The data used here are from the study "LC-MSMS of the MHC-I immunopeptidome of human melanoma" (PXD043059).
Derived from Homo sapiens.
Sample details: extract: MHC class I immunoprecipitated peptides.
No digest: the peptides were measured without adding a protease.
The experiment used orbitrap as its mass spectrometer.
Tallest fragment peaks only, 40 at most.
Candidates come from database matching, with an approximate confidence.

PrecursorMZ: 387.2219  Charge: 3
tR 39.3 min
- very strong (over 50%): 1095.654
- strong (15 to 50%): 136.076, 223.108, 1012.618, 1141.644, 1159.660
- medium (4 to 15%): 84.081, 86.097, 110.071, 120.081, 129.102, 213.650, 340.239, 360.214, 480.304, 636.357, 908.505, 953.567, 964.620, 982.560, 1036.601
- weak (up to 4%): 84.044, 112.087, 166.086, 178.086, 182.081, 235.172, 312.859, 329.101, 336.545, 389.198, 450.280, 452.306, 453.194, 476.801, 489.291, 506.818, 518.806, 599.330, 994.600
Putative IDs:
#1 RIRAPIM[Oxidation]RM (0.65)
#2 RIRAPIMRM[Oxidation] (0.20)
Protein match: Nuclear pore membrane glycoprotein 210 (NUP210, Q8TEM1) | Measured neutral mass: 1158.644 Da
Peaks accounted for, taking the likeliest candidate: 1159.660 (p); 86.097 (imm L/I); 213.650 (b3++); 480.304 (b4-NH3); 599.330 (y5-CH4SO); 112.087 (imm R-NH3); 389.198 (y3-CH4SO); 453.194 (y3)